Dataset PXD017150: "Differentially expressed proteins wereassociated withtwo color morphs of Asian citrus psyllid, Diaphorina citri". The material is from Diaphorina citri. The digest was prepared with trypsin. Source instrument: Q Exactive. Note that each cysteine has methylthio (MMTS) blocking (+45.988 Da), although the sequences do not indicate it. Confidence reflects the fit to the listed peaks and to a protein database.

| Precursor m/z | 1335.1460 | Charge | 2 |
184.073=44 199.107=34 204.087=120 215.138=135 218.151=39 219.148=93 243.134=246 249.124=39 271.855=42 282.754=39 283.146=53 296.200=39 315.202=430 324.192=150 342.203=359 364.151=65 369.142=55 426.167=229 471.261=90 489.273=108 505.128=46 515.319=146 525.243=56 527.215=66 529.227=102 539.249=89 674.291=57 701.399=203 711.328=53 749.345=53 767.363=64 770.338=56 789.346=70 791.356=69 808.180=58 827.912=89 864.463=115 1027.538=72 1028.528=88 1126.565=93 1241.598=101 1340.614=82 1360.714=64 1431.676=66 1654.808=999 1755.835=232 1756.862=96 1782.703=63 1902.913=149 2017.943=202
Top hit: EIVFYDFTPTSQDVYYWSLPAK
Probability correct: 99%
Mods: none
Share of listed intensity explained: 72%
Backbone bonds with an ion: 13 of 21
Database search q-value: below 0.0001
Protein: Basement membrane-specific heparan sulfate proteoglycan core protein (LOC103509453, A0A3Q0ITJ2)
Position in protein: 707-728
Protein's organism: Diaphorina citri
Observed mass: 2668.277 Da
Annotation: 199.107 (int(TP)) | 215.138 (a2) | 218.151 (y2) | 243.134 (b2) | 249.124 (int(FT)) | 315.202 (y3) | 324.192 (b3-H2O) | 342.203 (b3) | 364.151 (int(DFT)) | 426.167 (int(FYD)) | 471.261 (b4-H2O) | 489.273 (b4) | 515.319 (y5) | 527.215 (int(YDFT)) | 529.227 (int(PTSQD)) | 701.399 (y6) | 749.345 (b6-H2O) | 767.363 (b6) | 827.912 (y14^2+) | 864.463 (y7) | 1027.538 (y8) | 1654.808 (y14) | 1755.835 (y15) | 1902.913 (y16) | 2017.943 (y17)